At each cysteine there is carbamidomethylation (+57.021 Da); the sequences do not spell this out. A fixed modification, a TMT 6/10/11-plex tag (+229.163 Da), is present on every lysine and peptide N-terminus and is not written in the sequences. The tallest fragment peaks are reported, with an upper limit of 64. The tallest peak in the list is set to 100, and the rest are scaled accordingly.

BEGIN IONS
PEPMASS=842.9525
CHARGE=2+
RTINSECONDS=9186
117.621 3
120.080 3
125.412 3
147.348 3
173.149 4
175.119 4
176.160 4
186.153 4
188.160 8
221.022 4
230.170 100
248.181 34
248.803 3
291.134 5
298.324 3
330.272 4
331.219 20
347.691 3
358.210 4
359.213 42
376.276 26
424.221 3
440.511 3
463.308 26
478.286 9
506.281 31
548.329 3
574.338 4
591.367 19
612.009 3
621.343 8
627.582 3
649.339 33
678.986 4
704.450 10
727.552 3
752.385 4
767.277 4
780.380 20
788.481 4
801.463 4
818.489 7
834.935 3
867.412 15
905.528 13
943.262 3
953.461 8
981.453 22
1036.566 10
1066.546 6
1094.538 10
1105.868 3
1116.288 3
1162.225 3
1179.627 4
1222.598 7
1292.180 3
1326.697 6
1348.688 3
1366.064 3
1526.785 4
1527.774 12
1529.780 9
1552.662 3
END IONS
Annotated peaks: y1 = 376.276, y2 = 463.308, y3 = 591.367, y4 = 704.450, y5 = 818.489, y6 = 905.528, y7 = 1036.566, y8 = 1179.627, y9 = 1326.697, b1 = 359.213, b2 = 506.281, b3 = 649.339, b4 = 780.380, b5 = 867.412, b6 = 981.453, b7 = 1094.538, b8 = 1222.598, y3-NH3 = 574.338, y5-NH3 = 801.463, a1 = 331.219, a2 = 478.286, a3 = 621.343, a4 = 752.385, a6 = 953.461, a7 = 1066.546, internal FE(me) = 291.134, immonium F = 120.080, whole tag = 230.170
Call: EFE(me)MSNLQSK
Conf.: highly likely
Other candidates: -
PTMs: methylation on E3; Elemental formula: C68[13C]8H123N15[15N]2O23S; Matched intensity: 74%; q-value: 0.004; Neutral mass: 1683.890 Da

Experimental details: Sample origin: Mus musculus. Recorded for this sample: strain: C57BL/6 background; material: tibialis anterior muscle; health: mixed: healthy and Duchenne muscular dystrophy models; time: 80 weeks of age; multiplexed genotypes: wild type, mdx, mdx52 (3 mice each). Proteins were digested with trypsin. The mass spectrometer used was Q Exactive, with HCD as the fragmentation method.